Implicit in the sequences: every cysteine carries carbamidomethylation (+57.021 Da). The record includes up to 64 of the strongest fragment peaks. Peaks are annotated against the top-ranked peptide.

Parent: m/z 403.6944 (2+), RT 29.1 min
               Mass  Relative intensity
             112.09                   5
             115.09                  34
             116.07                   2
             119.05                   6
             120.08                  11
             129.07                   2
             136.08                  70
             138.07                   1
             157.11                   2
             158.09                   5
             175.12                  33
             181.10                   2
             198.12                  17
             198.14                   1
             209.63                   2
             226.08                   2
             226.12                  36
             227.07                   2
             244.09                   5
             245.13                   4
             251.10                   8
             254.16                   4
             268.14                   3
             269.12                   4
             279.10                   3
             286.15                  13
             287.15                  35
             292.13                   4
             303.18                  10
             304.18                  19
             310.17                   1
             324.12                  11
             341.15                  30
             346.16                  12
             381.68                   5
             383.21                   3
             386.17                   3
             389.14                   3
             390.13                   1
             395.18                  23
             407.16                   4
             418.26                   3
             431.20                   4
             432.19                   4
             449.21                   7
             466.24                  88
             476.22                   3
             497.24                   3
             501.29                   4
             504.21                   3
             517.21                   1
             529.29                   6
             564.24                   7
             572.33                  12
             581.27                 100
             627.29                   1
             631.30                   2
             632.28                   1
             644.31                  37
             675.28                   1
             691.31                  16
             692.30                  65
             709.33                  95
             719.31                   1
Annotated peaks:
175.12  y1 +R
303.18  y2 +Q
466.24  y3 +Y
581.27  y4 +D
709.33  y5 +Q
226.12  b2 +PQ
341.15  b3 +D
504.21  b4 +Y
157.11  y1-H2O
158.09  y1-NH3
286.15  y2-NH3
449.21  y3-NH3
564.24  y4-NH3
691.31  y5-H2O
692.30  y5-NH3
346.16  y5-H2O²⁺
324.12  b3-NH3
198.12  a2
476.22  a4
395.18  prec-NH3²⁺
244.09  internal-QD
251.10  internal-DY-CO
279.10  internal-DY
292.13  internal-YQ
407.16  internal-QDY
112.09  imm. R-NH3
136.08  imm. Y
Best match: PQDYQR (0.99)
Elemental formula: C34H51N11O12 | Calculated monoisotopic mass: 805.3719 Da | Explained intensity: 74% | Bond coverage: 5 of 5 | Taxon: Homo sapiens | Precursor neutral mass: 805.374 Da | Order taken from the database: none

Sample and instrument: Sample organism: Homo sapiens. Peptides were generated by digestion with trypsin. The data were collected using HCD fragmentation.